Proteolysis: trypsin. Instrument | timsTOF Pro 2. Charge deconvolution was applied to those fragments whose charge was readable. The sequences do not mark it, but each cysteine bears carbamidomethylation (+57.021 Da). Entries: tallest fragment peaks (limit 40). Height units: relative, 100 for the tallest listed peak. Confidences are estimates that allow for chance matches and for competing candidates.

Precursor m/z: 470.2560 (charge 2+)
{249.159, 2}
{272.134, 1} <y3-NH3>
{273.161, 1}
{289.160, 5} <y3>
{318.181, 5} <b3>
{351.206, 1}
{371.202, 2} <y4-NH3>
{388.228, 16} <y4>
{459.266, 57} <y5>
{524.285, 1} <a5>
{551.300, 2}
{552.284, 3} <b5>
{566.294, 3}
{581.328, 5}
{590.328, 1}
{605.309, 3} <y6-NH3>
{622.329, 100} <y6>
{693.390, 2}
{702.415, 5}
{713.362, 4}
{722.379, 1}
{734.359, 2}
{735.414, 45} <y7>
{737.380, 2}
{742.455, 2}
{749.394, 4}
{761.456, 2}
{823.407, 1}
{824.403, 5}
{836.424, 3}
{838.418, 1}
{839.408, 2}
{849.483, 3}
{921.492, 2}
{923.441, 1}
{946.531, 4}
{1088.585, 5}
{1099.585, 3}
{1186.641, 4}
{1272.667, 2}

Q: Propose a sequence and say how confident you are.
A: GFLYAVGGR
Estimated confidence: high, 99%

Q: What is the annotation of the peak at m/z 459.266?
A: Identity of m/z 459.266: y5 - the last 5 residues (AVGGR), charge 1+.